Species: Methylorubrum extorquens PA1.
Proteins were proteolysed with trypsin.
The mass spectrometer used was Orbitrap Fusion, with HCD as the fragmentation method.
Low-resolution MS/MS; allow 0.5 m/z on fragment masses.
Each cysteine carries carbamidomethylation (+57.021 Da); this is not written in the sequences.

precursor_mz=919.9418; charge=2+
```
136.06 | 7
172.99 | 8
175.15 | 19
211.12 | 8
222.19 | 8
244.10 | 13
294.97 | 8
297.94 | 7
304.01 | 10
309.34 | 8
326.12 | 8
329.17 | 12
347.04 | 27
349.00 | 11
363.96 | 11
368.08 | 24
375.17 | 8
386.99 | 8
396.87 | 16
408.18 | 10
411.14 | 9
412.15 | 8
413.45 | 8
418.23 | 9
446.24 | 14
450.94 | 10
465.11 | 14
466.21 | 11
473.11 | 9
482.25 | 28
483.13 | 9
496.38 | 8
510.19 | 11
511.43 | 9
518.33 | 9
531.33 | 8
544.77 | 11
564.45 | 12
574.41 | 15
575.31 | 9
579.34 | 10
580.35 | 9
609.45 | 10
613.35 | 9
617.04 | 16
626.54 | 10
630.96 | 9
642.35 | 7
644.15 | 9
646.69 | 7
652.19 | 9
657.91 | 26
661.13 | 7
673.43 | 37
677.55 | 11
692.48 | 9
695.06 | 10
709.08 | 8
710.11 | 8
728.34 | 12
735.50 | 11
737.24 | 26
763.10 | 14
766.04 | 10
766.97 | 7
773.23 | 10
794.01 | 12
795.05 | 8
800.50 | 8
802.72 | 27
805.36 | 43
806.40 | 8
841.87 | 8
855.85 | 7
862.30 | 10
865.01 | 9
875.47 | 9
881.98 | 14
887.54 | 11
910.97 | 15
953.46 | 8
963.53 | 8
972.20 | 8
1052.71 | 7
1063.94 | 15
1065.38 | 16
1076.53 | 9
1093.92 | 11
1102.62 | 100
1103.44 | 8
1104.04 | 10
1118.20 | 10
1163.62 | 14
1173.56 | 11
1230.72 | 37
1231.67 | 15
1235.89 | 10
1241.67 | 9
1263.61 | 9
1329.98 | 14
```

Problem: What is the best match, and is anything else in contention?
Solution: AAM[Oxidation]GYVGAPTVPEFQER [99%]

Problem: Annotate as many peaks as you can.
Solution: 175.15 (y1) | 304.01 (y2) | 579.34 (y4) | 805.36 (y6) | 1102.62 (y9) | 1173.56 (y10) | 1230.72 (y11) | 347.04 (b4) | 510.19 (b5) | 609.45 (b6) | 737.24 (b8) | 329.17 (b4-H2O) | 482.25 (a5) | 910.97 (precursor-H2O++) | 136.06 (Y immonium) | 1103.44 (y9 isotope) | 1231.67 (y11 isotope)

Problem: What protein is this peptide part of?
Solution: Inosine-5'-monophosphate dehydrogenase (guaB, A0A1S1P243), residues 449 to 465.